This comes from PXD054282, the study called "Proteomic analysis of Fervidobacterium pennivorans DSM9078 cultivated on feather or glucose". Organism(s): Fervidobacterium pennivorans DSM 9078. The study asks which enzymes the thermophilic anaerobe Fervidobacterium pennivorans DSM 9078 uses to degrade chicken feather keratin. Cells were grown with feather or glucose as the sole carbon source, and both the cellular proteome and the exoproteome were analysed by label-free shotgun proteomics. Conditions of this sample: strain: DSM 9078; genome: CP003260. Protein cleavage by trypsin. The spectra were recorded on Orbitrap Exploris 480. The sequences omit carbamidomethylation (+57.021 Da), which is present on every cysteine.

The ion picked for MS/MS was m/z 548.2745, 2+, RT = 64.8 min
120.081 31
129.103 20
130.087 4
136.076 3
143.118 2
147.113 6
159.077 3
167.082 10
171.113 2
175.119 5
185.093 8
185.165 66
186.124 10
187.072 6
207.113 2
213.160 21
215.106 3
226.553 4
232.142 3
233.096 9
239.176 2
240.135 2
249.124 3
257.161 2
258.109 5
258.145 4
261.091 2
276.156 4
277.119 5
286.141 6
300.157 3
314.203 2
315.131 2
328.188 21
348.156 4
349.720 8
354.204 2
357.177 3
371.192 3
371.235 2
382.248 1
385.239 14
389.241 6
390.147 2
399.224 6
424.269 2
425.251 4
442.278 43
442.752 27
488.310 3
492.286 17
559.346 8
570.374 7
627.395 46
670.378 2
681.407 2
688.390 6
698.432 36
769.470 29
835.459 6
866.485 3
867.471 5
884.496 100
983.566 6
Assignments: 147.113 y1+ +K, 276.156 y2+ +E, 389.241 y3+ +L, 488.310 y4+ +V, 559.346 y5+ +A, 688.390 y6+ +E, 835.459 y7+ +F, 261.091 b2+ +EM, 129.103 y1-H2O+, 130.087 y1-NH3+, 258.145 y2-H2O+, 670.378 y6-H2O+, 390.147 b3-H2O+, 233.096 a2+, 120.081 immonium F
First choice: EMFEAVLEK
Chance of being right: 90%
Elemental formula: C49H78N10O16S; Theoretical neutral mass: 1094.5318 Da; Bonds covered: 7 of 8; Protein match: Coenzyme A biosynthesis bifunctional protein CoaBC (coaBC, H9UDH5); Taxon: Fervidobacterium pennivorans